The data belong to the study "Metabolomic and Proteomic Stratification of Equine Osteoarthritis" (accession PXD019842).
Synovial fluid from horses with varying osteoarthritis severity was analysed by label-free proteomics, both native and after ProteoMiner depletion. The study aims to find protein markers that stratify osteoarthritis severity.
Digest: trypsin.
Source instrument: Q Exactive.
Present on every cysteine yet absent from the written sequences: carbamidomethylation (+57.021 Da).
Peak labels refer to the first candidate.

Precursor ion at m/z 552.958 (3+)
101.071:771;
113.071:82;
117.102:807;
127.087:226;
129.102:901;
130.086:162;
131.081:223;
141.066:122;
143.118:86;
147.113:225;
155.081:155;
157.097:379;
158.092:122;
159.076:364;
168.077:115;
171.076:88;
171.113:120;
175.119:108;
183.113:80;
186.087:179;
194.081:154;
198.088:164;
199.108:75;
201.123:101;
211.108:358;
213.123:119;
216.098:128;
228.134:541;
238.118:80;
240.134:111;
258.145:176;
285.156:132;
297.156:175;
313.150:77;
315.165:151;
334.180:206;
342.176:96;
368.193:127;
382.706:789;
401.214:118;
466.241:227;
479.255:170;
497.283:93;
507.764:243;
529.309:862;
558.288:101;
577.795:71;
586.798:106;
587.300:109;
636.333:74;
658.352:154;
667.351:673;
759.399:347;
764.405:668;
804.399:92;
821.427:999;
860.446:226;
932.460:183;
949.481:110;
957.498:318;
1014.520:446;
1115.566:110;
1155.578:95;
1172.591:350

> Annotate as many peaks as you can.
147.113,y1+
529.309,y4+
658.352,y5+
759.399,y6+
860.446,y7+
957.498,y8+
479.255,y8++
1014.520,y9+
507.764,y9++
1115.566,y10+
558.288,y10++
1172.591,y11+
586.798,y11++
636.333,y12++
228.134,b2+
315.165,b3+
129.102,y1-H2O+
130.086,y1-NH3+
258.145,y2-H2O+
577.795,y11-H2O++
211.108,b2-NH3+
297.156,b3-H2O+
368.193,b4-H2O+
198.088,int GTG-H2O
216.098,int GTG
313.150,int GTGP
101.071,Imm-Q
587.300,y11++ M+1

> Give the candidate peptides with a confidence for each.
#1 VQSAVGTGPTTEPREK | 99%

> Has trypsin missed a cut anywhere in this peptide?
missed=1; after R14.

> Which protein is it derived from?
Apolipoprotein E (APOE, F6VBP9), residues 287 to 302.